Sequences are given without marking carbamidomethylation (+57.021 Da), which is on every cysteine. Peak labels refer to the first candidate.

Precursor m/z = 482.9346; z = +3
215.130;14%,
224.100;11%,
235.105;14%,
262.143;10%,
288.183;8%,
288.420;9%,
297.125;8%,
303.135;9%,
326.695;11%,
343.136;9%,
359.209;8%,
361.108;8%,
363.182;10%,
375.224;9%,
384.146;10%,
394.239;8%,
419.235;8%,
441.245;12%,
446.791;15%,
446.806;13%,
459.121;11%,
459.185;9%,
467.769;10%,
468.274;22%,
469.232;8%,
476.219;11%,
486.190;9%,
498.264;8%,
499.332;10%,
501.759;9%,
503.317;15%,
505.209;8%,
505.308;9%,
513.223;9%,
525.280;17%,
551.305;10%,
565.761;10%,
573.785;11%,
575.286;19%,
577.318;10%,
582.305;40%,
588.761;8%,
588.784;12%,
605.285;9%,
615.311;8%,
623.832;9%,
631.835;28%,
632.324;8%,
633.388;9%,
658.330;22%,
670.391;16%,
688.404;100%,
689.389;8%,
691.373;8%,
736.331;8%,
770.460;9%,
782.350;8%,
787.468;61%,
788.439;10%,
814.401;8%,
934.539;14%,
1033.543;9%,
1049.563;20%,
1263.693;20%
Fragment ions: y2 262.143, y3 375.224, y4 503.317, y6 688.404, y7 787.468, y7^2+ 394.239, y8 934.539, y8^2+ 467.769, y9 1049.563, y9^2+ 525.280, y10^2+ 582.305, y11^2+ 631.835, y6-H2O 670.391, y10-NH3^2+ 573.785
Hits:
1) ALVNDFVGQKLDK (very strong)
Chemical formula: C65H107N17O20; Theoretical neutral mass: 1445.7878 Da; Intensity explained: 41%; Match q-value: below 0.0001; Protein: Methylglutaconyl-CoA hydratase (CCNA_02251, A0A0H3CA75); Protein positions: 231-243

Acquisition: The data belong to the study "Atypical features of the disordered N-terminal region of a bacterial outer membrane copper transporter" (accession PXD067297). The sample comes from Caulobacter vibrioides NA1000. Conditions of this sample: strain: NA1000; medium: PYE. Protein digestion was performed with trypsin. Instrument of acquisition: timsTOF Pro.